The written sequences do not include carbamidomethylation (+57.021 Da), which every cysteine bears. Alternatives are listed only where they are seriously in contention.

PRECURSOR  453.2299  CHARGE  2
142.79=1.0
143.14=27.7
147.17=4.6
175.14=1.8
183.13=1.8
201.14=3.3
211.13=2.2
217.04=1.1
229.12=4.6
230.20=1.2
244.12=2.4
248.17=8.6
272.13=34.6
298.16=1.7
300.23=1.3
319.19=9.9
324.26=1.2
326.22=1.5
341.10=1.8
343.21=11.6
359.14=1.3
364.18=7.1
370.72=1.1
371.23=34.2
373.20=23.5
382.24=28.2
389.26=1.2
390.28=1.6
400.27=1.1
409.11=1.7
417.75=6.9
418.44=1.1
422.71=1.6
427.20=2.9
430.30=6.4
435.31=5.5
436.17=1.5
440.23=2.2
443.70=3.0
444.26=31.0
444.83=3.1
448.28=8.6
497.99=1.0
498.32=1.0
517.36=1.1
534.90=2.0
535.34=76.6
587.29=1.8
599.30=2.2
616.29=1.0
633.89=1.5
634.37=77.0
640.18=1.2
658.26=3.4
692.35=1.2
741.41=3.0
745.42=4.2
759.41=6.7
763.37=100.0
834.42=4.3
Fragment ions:
147.17 y_1
248.17 y_2
319.19 y_3
448.28 y_4
535.34 y_5
634.37 y_6
763.37 y_7
382.24 y_7(2+)
834.42 y_8
417.75 y_8(2+)
143.14 b_2
272.13 b_3
371.23 b_4
658.26 b_7
759.41 b_8
745.42 y_7-H2O
373.20 y_7-H2O(2+)
440.23 b_5-H2O
741.41 b_8-H2O
244.12 a_3
343.21 a_4
444.26 prec-H2O(2+)
Interpretation: AAEVSEATK
Estimated confidence: confident
PTMs: none
Precursor mass error: -5.4 ppm
Explained intensity: 87%
Bond coverage: 8 of 8
Organism: Prymnesium parvum
Measured neutral mass: 904.445 Da

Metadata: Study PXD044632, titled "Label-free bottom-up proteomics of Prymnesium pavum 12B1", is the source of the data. The sample was prepared from Prymnesium parvum. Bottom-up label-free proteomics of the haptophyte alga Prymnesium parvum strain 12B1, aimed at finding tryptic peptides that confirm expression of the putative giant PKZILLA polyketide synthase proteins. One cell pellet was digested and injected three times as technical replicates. Sample conditions: strain: 12B1; material: lyophilized cell pellet; extract: tryptic peptides (urea/SDS lysate). The enzyme used for digestion was trypsin. Instrument and fragmentation method: Orbitrap Fusion, CID. Expect fragment mass errors of up to 0.5 m/z.